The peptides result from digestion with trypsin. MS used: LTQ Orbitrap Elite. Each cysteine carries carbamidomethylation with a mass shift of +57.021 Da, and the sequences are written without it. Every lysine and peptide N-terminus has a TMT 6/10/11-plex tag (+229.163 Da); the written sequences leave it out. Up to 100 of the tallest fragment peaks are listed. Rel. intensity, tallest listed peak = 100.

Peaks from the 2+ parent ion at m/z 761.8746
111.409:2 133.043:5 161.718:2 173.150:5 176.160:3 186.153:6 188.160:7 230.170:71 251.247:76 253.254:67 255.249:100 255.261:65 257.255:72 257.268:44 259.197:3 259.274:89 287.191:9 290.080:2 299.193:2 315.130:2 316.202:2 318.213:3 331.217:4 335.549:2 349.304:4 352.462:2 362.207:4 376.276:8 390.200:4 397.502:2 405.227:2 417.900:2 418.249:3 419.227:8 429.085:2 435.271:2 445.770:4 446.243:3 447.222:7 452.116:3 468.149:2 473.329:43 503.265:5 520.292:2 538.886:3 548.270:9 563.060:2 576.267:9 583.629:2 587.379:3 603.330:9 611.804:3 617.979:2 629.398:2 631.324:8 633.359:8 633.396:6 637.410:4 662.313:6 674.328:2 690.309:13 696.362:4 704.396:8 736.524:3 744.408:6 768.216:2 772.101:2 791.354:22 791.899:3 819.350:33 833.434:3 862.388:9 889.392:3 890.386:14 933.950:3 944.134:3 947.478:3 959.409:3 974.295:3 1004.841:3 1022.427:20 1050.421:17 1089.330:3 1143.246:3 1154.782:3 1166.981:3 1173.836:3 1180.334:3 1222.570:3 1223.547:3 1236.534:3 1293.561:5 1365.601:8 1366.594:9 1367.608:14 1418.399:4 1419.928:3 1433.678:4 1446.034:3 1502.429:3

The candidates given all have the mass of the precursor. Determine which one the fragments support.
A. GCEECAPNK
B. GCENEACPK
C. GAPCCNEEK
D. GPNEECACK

Pick B, GCENEACPK. b and y ions matched to peaks: 7 for A, 13 for B, 4 for C and 3 for D.

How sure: firm, 99%
Peak annotations:
376.276,y1
473.329,y2
633.359,y3
704.396,y4
833.434,y5
947.478,y6
287.191,b1
447.222,b2
576.267,b3
690.309,b4
819.350,b5
890.386,b6
1050.421,b7
259.197,a1
419.227,a2
548.270,a3
662.313,a4
791.354,a5
862.388,a6
1022.427,a7
133.043,imm(C(cam))
230.170,whole tag